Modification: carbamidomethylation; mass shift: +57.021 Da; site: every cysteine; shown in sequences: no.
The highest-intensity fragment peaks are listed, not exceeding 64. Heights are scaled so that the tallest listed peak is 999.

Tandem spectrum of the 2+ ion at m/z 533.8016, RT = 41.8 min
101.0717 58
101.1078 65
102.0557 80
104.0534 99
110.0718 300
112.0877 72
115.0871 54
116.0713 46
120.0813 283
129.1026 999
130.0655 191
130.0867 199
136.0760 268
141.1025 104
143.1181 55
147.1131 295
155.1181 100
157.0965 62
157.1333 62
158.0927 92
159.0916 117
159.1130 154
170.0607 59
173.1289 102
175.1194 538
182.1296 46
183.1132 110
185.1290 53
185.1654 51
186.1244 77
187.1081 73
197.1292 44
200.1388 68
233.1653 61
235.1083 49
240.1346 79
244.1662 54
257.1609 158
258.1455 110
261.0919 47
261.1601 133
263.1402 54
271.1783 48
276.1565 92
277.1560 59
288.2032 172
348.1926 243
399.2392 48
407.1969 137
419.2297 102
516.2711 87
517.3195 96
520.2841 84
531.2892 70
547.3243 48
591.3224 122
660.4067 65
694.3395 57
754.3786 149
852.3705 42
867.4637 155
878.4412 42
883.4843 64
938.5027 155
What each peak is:
101.1078 → a1
102.0557 → immonium E
104.0534 → immonium M
129.1026 → y1-H2O
130.0867 → y1-NH3
136.0760 → immonium Y
147.1131 → y1
182.1296 → b2-H2O
183.1132 → b2-NH3
200.1388 → b2
258.1455 → y2-H2O
276.1565 → y2
348.1926 → int. ALY
407.1969 → y3
419.2297 → int. ALYA
520.2841 → y4
547.3243 → b5
591.3224 → y5
660.4067 → b6
754.3786 → y6
867.4637 → y7
938.5027 → y8
Assignment: KALYALMEK (confidence 99%)
Mods: none; Formula: C49H83N11O13S; Precursor error: -0.6 ppm; Share of listed intensity explained: 47%; Protein match: OTU domain-containing protein 7B (OTUD7B, Q6GQQ9); Residues: 215-223; Protein's organism: Homo sapiens; Measured neutral mass: 1065.589 Da; Order not fixed by the main ion series: none

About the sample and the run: The sample is from Homo sapiens. The sample: material: liver tissue; method: LC-MS/MS, Q Exactive HF. Peptides were generated by digestion with trypsin. Dissociation method: HCD.